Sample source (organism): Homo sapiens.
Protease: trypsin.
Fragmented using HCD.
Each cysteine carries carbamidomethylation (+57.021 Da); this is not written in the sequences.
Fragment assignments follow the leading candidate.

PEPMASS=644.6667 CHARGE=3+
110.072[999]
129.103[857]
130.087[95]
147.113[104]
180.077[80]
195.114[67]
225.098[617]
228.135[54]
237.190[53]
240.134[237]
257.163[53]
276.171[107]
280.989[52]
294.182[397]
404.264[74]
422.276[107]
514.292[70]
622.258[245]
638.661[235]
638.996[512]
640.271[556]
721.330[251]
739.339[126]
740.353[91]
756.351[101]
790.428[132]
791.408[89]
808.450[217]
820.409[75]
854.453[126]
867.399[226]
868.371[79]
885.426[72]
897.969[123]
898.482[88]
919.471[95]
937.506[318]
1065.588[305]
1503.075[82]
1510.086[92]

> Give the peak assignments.
- 110.072: immonium H
- 129.103: y1-H2O
- 130.087: y1-NH3
- 147.113: y1
- 225.098: b2
- 228.135: int. VQ
- 257.163: int. QK
- 276.171: y2-H2O
- 294.182: y2
- 404.264: y3-H2O
- 422.276: y3
- 622.258: b7-H2O
- 638.661: prec-H2O^3+
- 638.996: prec-NH3^3+
- 640.271: b7
- 721.330: b8-H2O
- 739.339: b8
- 790.428: y13^2+
- 808.450: y6
- 854.453: y15^2+
- 867.399: b9
- 897.969: y16^2+
- 937.506: y7
- 1065.588: y8

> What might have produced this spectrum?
{"HSGASAEVQKEEEKKFK": "99%"}

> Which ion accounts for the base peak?
The ion at m/z 110.072 is immonium H, corresponding to the immonium ion of histidine.